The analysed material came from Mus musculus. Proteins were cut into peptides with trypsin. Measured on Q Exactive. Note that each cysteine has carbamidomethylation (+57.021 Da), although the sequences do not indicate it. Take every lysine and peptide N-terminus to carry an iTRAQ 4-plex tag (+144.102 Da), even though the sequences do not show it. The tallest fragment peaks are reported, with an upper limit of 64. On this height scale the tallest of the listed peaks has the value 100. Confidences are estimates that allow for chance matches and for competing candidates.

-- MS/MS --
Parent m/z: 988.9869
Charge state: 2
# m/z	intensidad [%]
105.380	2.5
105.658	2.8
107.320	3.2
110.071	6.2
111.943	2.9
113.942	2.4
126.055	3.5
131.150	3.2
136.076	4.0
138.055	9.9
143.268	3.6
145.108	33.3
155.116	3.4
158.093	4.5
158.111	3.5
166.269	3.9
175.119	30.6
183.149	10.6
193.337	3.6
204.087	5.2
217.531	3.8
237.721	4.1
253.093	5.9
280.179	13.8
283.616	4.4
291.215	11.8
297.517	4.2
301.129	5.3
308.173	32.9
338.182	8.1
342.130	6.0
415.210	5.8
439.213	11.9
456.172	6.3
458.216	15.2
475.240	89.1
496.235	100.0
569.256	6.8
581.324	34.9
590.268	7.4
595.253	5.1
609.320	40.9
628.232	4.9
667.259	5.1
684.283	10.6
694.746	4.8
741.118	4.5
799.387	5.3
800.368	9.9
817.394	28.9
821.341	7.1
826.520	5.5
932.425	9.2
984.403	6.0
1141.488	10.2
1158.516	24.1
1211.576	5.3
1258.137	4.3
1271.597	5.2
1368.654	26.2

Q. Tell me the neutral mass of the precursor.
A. In daltons, 1975.959, from (m/z − 1.00728) × 2.

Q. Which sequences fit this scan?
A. YMGLPIPEDNLDHYR
Certainty: 99%

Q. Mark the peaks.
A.
m/z 175.119: y1+
m/z 338.182: y2+
m/z 475.240: y3+
m/z 590.268: y4+
m/z 817.394: y6+
m/z 932.425: y7+
m/z 1158.516: y9+
m/z 1271.597: y10+
m/z 1368.654: y11+
m/z 308.173: b1+
m/z 439.213: b2+
m/z 496.235: b3+
m/z 609.320: b4+
m/z 158.093: y1-NH3+
m/z 458.216: y3-NH3+
m/z 799.387: y6-H2O+
m/z 800.368: y6-NH3+
m/z 1141.488: y9-NH3+
m/z 280.179: a1+
m/z 581.324: a4+
m/z 253.093: int. DH
m/z 301.129: int. HY
m/z 342.130: int. PED
m/z 456.172: int. PEDN
m/z 569.256: int. PEDNL
m/z 684.283: int. PEDNLD
m/z 110.071: imm. H
m/z 136.076: imm. Y
m/z 145.108: cleaved tag

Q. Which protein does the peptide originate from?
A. Dipeptidyl peptidase 4 (Dpp4, P28843), residues 664 to 678.

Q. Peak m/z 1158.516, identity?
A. m/z 1158.516 represents y9+, namely the last 9 residues (PEDNLDHYR), charge 1+.

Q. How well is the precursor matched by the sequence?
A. Theory gives m/z 988.9865; the error is then +0.4 ppm.